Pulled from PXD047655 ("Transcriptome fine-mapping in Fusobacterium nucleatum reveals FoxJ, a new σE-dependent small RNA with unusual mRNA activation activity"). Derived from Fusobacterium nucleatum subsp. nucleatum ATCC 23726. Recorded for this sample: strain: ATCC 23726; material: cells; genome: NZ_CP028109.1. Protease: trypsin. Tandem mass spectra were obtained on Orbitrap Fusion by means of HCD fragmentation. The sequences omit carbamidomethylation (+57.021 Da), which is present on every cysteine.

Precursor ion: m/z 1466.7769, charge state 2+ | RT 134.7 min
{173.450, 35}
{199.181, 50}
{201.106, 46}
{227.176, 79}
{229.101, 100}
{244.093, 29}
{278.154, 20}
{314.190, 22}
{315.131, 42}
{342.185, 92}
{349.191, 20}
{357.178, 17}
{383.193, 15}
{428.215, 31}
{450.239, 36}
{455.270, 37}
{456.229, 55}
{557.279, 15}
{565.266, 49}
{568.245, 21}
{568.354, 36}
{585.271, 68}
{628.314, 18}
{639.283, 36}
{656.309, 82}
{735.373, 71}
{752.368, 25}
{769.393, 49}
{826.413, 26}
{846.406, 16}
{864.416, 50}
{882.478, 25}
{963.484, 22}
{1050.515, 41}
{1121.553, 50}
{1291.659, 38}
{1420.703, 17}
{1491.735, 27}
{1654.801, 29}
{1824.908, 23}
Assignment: ILIPMINEAIGIYAEGIASVEGIDTAMK
Confidence: very high
Mods: none
Chemical formula: C131H218N30O41S2
Calculated mass: 2931.5337 Da
Error: +1.9 ppm
Intensity explained: 82%
Bonds covered: 16 of 27
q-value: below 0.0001
Organism: Fusobacterium nucleatum
Ions assigned: 199.181 = a2, 201.106 = PM-CO internal, 227.176 = b2, 229.101 = PM internal, 244.093 = NE internal, 278.154 = y2, 315.131 = NEA internal, 342.185 = IPM internal, 349.191 = y3, 357.178 = INE internal, 428.215 = INEA internal, 450.239 = y4, 455.270 = LIPM internal, 456.229 = PMIN internal, 565.266 = y5, 568.354 = b5, 585.271 = PMINE internal, 656.309 = PMINEA internal, 735.373 = y7, 846.406 = y8-H2O, 864.416 = y8, 963.484 = y9, 1050.515 = y10, 1121.553 = y11, 1291.659 = y13, 1420.703 = y14, 1491.735 = y15, 1654.801 = y16, 1824.908 = y18